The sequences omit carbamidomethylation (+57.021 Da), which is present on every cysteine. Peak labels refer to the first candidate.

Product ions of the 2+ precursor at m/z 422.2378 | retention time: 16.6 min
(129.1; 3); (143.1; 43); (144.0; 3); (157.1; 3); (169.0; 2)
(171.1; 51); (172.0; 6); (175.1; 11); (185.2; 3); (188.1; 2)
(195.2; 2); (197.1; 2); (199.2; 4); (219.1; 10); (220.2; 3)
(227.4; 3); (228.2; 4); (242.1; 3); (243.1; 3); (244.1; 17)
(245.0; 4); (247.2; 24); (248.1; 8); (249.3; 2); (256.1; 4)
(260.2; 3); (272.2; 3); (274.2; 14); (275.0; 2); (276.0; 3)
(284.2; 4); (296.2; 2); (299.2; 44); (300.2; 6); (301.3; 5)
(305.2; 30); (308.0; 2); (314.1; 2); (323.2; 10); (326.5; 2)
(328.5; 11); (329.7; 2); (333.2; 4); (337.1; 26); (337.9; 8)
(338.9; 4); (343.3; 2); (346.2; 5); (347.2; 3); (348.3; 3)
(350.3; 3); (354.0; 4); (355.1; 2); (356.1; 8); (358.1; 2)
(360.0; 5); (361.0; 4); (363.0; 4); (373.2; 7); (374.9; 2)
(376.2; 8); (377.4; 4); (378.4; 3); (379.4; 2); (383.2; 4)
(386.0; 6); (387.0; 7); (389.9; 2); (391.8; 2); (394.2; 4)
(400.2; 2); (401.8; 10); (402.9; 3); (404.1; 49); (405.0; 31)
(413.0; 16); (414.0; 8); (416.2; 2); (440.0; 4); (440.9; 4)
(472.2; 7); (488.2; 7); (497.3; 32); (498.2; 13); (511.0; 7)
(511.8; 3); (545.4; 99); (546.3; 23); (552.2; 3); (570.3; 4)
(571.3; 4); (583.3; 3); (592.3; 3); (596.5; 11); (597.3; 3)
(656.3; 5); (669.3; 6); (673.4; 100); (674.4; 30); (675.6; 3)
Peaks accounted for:
y1 +R	175.1
y2 +V	274.2
y3 +V	373.2
y5 +GD	545.4
y6 +Q	673.4
y6^2	337.1
b2 +AV	171.1
b3 +Q	299.2
b6 +GDV	570.3
b7 +V	669.3
a2	143.1
y5 M+1	546.3
y6 M+1	674.4
Peptide call: AVQGDVVR (confidence 99%)
Modified residues: none; Chemical formula: C35H62N12O12; Monoisotopic mass: 842.4610 Da; Precursor error: +0.0 ppm; Share of listed intensity explained: 46%; Cleavages seen: 5 of 7; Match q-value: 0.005; Protein: Bifunctional glutamate/proline--tRNA ligase (EPRS1, P07814); Position in protein: 758-765; Observed mass: 842.461 Da; Stretches of unproven order: A1-V2, G4-D5

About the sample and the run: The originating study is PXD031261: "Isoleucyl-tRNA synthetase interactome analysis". The specimen is from Homo sapiens. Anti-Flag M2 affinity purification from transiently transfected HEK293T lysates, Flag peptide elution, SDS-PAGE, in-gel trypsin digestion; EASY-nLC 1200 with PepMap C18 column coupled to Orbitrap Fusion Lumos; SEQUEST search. Conditions of this sample: strain: HEK293T; material: cells; extract: anti-Flag affinity purification eluate, in-gel tryptic digest. Enzyme: trypsin. Acquisition: CID on Orbitrap Fusion Lumos. Fragments were measured at unit resolution, so match them within 0.5 m/z.